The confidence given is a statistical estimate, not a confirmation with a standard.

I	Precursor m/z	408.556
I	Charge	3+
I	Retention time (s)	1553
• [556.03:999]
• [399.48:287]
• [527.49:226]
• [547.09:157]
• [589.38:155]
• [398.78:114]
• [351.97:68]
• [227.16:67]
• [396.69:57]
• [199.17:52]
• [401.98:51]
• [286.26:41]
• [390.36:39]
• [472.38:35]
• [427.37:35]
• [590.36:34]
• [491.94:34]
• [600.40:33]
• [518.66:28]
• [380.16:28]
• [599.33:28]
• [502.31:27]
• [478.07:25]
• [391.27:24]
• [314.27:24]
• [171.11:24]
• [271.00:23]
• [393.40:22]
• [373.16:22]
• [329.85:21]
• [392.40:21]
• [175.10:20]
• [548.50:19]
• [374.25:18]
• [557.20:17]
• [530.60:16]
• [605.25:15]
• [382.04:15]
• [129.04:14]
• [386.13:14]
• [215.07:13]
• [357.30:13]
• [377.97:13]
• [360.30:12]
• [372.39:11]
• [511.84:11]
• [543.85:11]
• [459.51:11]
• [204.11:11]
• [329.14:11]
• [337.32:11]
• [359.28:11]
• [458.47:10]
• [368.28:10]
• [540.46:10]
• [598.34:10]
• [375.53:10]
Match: no reliable match

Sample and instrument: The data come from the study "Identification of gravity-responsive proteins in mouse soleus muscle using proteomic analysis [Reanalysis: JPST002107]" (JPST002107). The sample originates from Mus musculus. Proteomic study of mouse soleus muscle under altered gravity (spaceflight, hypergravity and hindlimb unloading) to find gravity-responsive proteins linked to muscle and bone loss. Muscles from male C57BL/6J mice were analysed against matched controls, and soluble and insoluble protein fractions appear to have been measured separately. The enzyme used for digestion was trypsin. Mass spectrometer used: LTQ Orbitrap Elite. Fragment masses are of low resolution, good to about 0.5 m/z.